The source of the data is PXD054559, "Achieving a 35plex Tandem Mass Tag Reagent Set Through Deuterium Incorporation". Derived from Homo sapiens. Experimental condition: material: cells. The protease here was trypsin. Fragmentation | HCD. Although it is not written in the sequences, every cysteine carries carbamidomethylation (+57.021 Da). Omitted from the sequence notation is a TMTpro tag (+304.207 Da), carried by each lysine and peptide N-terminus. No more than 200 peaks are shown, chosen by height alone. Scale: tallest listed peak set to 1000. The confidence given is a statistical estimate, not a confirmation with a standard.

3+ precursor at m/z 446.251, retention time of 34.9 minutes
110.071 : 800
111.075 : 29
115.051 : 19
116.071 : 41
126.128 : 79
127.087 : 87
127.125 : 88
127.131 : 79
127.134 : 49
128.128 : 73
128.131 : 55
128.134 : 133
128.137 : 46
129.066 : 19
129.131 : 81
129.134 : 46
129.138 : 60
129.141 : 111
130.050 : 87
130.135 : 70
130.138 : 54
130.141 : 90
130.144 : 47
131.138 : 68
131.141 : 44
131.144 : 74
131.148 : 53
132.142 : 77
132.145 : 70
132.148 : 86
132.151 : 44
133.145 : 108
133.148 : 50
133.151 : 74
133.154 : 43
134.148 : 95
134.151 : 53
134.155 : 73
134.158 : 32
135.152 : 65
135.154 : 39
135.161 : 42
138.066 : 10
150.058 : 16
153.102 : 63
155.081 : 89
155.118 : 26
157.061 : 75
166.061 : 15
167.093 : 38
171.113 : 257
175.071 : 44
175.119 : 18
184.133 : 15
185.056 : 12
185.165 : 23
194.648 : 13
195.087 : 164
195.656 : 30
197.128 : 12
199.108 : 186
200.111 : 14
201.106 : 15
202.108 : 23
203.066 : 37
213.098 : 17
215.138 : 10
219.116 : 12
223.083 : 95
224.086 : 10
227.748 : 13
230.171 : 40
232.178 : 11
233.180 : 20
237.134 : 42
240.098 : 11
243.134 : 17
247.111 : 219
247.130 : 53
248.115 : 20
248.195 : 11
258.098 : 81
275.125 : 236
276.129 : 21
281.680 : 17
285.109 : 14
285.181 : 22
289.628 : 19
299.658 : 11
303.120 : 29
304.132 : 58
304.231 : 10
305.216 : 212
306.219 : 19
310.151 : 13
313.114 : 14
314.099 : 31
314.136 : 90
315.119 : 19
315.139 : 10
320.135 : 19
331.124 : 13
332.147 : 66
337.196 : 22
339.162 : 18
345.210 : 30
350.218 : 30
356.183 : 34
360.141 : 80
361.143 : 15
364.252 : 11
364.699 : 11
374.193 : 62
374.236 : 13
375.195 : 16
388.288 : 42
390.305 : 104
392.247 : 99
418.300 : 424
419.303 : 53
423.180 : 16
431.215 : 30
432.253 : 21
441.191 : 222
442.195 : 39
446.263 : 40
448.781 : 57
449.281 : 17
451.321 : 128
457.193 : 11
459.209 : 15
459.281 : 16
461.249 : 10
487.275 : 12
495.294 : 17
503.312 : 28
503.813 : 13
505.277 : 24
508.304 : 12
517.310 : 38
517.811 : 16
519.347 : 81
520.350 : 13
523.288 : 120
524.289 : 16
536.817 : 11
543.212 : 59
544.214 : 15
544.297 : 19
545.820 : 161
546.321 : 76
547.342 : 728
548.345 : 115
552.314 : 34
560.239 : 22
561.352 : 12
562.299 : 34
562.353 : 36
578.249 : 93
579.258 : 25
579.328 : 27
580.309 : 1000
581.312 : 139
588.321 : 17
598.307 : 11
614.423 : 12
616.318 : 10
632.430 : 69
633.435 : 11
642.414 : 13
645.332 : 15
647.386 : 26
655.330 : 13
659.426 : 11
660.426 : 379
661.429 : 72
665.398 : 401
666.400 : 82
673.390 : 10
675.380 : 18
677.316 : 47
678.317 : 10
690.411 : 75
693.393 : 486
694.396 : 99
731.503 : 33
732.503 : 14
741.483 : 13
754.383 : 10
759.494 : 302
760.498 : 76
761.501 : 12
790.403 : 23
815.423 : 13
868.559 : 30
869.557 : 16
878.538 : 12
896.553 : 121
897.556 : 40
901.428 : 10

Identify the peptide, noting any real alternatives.
1. LELVHHGPM - 99%

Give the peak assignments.
110.07 [immonium H], 111.08 [immonium H isotope], 126.13 [reporter ion], 127.09 [int. GP-CO], 127.13 [reporter ion], 127.13 [reporter ion], 127.13 [reporter ion], 128.13 [reporter ion], 128.13 [reporter ion], 128.13 [reporter ion], 128.14 [reporter ion], 129.13 [reporter ion], 129.13 [reporter ion], 129.14 [reporter ion], 129.14 [reporter ion], 130.14 [reporter ion], 130.14 [reporter ion], 130.14 [reporter ion], 130.14 [reporter ion], 131.14 [reporter ion], 131.14 [reporter ion], 131.14 [reporter ion], 131.15 [reporter ion], 132.14 [reporter ion], 132.15 [reporter ion], 132.15 [reporter ion], 132.15 [reporter ion], 133.15 [reporter ion], 133.15 [reporter ion], 133.15 [reporter ion], 133.15 [reporter ion], 134.15 [reporter ion], 134.15 [reporter ion], 134.16 [reporter ion], 134.16 [reporter ion], 135.15 [reporter ion], 135.15 [reporter ion], 135.16 [reporter ion], 150.06 [y1], 155.08 [int. GP], 167.09 [int. HG-CO], 195.09 [int. HG], 215.14 [int. EL-CO], 237.13 [int. VH], 243.13 [int. EL], 247.11 [y2], 247.13 [int. HH-CO], 248.12 [y2 isotope], 275.13 [int. HH], 276.13 [int. HH isotope], 289.63 [y5++], 304.13 [y3], 305.22 [cleaved tag], 306.22 [cleaved tag isotope], 332.15 [int. HHG], 339.16 [y6++], 350.22 [int. LVH], 374.19 [int. VHH], 375.20 [int. VHH isotope], 390.31 [a1], 418.30 [b1], 419.30 [b1 isotope], 423.18 [y4-H2O], 431.22 [int. VHHG], 441.19 [y4], 442.20 [y4 isotope], 448.78 [b5++], 449.28 [b5++ isotope], 487.28 [int. LVHH], 508.30 [b6-H2O++], 517.31 [b6++], 517.81 [b6++ isotope], 519.35 [a2], 520.35 [a2 isotope], 536.82 [b7-H2O++], 545.82 [b7++], 546.32 [b7++ isotope], 547.34 [b2], 548.35 [b2 isotope], 578.25 [y5], 579.26 [y5 isotope], 632.43 [a3], 633.44 [a3 isotope], 642.41 [b3-H2O], 660.43 [b3], 661.43 [b3 isotope], 677.32 [y6], 678.32 [y6 isotope], 731.50 [a4], 732.50 [a4 isotope], 741.48 [b4-H2O], 759.49 [b4], 760.50 [b4 isotope], 761.50 [b4 2nd isotope], 790.40 [y7], 868.56 [a5], 869.56 [a5 isotope], 878.54 [b5-H2O], 896.55 [b5], 897.56 [b5 isotope], 901.43 [y8-H2O]

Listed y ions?
y1, y2, y3, y4, y5, y6 and y7.

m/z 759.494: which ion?
Peak at m/z 759.494, assigned b4: the first 4 residues (LELV), charge 1+.

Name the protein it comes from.
Dipeptidyl peptidase 1 (CTSC, P53634), residues 362 to 370.